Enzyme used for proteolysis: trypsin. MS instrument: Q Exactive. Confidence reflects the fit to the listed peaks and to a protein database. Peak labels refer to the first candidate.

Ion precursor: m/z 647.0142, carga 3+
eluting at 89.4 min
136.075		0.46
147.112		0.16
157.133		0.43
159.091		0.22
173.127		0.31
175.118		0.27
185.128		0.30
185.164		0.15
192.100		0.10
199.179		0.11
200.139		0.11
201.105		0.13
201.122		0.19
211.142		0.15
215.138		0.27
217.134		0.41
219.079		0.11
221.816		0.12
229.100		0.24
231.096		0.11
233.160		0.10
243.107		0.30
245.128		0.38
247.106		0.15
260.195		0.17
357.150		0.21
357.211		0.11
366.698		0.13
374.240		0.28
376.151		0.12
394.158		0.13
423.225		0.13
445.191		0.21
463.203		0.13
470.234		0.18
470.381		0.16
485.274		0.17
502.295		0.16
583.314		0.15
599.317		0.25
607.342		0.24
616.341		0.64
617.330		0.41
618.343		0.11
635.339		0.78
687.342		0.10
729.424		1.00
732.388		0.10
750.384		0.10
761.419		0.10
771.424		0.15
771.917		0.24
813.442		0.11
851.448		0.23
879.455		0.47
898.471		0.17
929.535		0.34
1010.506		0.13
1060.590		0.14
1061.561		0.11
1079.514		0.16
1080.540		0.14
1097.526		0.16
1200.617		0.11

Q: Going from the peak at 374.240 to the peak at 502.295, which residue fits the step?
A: The match is glutamine (Q): gap 128.055, residue mass 128.059.

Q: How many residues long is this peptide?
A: Length: 16 residues.

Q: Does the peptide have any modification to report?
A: The answer is no.

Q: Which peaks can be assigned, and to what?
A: 147.112 = y1, 260.195 = y2, 374.240 = y3, 502.295 = y4, 616.341 = y5, 729.424 = y6, 929.535 = y8, 635.339 = b5, 732.388 = b6, 366.698 = b6²⁺, 879.455 = b7, 1010.506 = b8, 1097.526 = b9, 357.211 = y3-NH3, 485.274 = y4-NH3, 599.317 = y5-NH3, 617.330 = b5-H2O, 1079.514 = b9-H2O, 607.342 = a5, 173.127 = int SI-CO, 201.122 = int SI, 211.142 = int IP, 217.134 = int PF-CO, 219.079 = int MS, 231.096 = int TE, 243.107 = int NQ, 245.128 = int PF, 357.150 = int NQN, 394.158 = int YTE, 470.234 = int LNQN, 136.075 = imm Y

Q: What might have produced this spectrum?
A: KYTEIPFMSILNQNLK
Match confidence: 0.99

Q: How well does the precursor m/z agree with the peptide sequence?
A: The error is -4.0 ppm, given a calculated m/z of 647.0168.

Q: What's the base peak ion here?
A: m/z 729.424 is due to y6, that is, the last 6 residues (LNQNLK), charge 1+.